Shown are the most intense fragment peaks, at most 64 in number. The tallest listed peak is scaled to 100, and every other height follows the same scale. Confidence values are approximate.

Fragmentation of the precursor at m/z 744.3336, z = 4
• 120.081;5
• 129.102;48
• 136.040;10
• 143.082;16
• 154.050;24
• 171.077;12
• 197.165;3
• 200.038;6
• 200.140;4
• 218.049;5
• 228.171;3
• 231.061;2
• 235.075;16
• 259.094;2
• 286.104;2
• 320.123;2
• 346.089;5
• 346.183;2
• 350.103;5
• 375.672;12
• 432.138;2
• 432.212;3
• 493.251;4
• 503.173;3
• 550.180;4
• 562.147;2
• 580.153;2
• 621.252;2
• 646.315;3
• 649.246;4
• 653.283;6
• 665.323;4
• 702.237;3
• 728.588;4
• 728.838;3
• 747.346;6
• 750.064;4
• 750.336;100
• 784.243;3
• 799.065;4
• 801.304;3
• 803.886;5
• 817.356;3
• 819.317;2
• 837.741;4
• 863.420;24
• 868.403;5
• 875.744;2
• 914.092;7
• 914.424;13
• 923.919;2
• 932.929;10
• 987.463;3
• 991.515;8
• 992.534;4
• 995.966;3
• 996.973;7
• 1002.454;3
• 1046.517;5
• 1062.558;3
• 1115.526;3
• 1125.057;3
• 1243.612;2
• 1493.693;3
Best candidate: SM[+15.9949]DDDFGVVKEEISDDNAKLPC[+57.0215]FNGR
Conf.: very high
Formula: C124H192N34O47S2; Mass error: -2.3 ppm; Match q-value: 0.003; From protein: Segment polarity protein dishevelled homolog DVL-3 (DVL3, Q92997); Precursor neutral mass: 2973.305 Da; Order taken from the database: S1-M2, F6-G7, S14-D15, D16-N17, N24-R26
Fragment annotation:
• 120.081;5 <imm(F)>
• 129.102;48 <unknown>
• 136.040;10 <unknown>
• 143.082;16 <unknown>
• 154.050;24 <unknown>
• 171.077;12 <b2-CH4SO>
• 197.165;3 <unknown>
• 200.038;6 <unknown>
• 200.140;4 <internal AK>
• 218.049;5 <unknown>
• 228.171;3 <internal VK>
• 231.061;2 <internal DD>
• 235.075;16 <b2>
• 259.094;2 <internal EE>
• 286.104;2 <b3-CH4SO>
• 320.123;2 <internal DFG>
• 346.089;5 <internal DDD>
• 346.183;2 <y3>
• 350.103;5 <b3>
• 375.672;12 <y6^2>
• 432.138;2 <internal SDDN>
• 432.212;3 <y7^2>
• 493.251;4 <y4>
• 503.173;3 <unknown>
• 550.180;4 <unknown>
• 562.147;2 <b5-H2O>
• 580.153;2 <b5>
• 621.252;2 <unknown>
• 646.315;3 <y11^2>
• 649.246;4 <unknown>
• 653.283;6 <y5>
• 665.323;4 <unknown>
• 702.237;3 <unknown>
• 728.588;4 <unknown>
• 728.838;3 <unknown>
• 747.346;6 <y13^2>
• 750.064;4 <unknown>
• 750.336;100 <y6>
• 784.243;3 <b7>
• 799.065;4 <y21^3>
• 801.304;3 <unknown>
• 803.886;5 <y14^2>
• 817.356;3 <unknown>
• 819.317;2 <b8-CH4SO>
• 837.741;4 <unknown>
• 863.420;24 <y7>
• 868.403;5 <y15^2>
• 875.744;2 <y23^3>
• 914.092;7 <y24^3>
• 914.424;13 <y24^3 13C>
• 923.919;2 <y16-H2O^2>
• 932.929;10 <y16^2>
• 987.463;3 <unknown>
• 991.515;8 <y8>
• 992.534;4 <unknown>
• 995.966;3 <unknown>
• 996.973;7 <y17^2>
• 1002.454;3 <unknown>
• 1046.517;5 <y18^2>
• 1062.558;3 <y9>
• 1115.526;3 <unknown>
• 1125.057;3 <unknown>
• 1243.612;2 <unknown>
• 1493.693;3 <y13>

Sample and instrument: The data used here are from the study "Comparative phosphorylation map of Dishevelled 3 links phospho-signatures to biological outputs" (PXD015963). Sample origin: Homo sapiens. Conditions of this sample: strain: HEK293T; material: cells, anti-FLAG immunoprecipitate (DVL3 gel band); genotype: FLAG-DVL3 overexpression; treatment: Aurora A co-expression; extract: unenriched digest. Protein cleavage by trypsin. Fragment spectra were generated by HCD and measured on LTQ Orbitrap Elite.